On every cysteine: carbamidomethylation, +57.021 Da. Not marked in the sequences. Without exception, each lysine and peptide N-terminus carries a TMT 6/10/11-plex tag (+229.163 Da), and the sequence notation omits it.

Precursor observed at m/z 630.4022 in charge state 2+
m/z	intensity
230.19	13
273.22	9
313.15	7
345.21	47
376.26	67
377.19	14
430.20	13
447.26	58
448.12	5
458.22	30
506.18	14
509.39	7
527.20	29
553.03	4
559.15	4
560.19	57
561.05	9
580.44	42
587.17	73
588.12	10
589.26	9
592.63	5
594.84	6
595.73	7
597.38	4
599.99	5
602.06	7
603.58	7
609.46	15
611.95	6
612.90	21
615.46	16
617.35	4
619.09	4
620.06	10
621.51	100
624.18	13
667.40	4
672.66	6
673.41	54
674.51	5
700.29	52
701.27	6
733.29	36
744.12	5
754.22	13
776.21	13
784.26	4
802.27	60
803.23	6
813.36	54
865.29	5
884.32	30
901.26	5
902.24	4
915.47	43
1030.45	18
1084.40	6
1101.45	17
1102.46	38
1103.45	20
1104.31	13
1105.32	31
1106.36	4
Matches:
1. DIEIIAK	moderate, 70%
2. DLELLAK	very low, 30%
Interpreted peaks (best match): {"376.26": "y1", "447.26": "y2", "560.19": "y3", "673.41": "y4", "802.27": "y5", "915.47": "y6", "345.21": "b1", "458.22": "b2", "587.17": "b3", "700.29": "b4", "813.36": "b5", "884.32": "b6", "784.26": "y5-H2O", "559.15": "a3", "430.20": "a2 or y2-NH3", "621.51": "precursor-H2O^2", "377.19": "y1 isotope", "448.12": "y2 isotope", "561.05": "y3 isotope", "588.12": "b3 isotope", "674.51": "y4 isotope", "701.27": "b4 isotope", "803.23": "y5 isotope"}

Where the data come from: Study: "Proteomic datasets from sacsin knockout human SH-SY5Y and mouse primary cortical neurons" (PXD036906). organism=Mus musculus. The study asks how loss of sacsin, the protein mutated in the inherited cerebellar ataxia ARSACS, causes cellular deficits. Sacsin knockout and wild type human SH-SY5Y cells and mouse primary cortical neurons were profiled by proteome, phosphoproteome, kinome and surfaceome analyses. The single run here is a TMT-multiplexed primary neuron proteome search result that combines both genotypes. Proteolysis was carried out with trypsin. Dissociation method: CID. Fragment masses are of low resolution, good to about 0.5 m/z.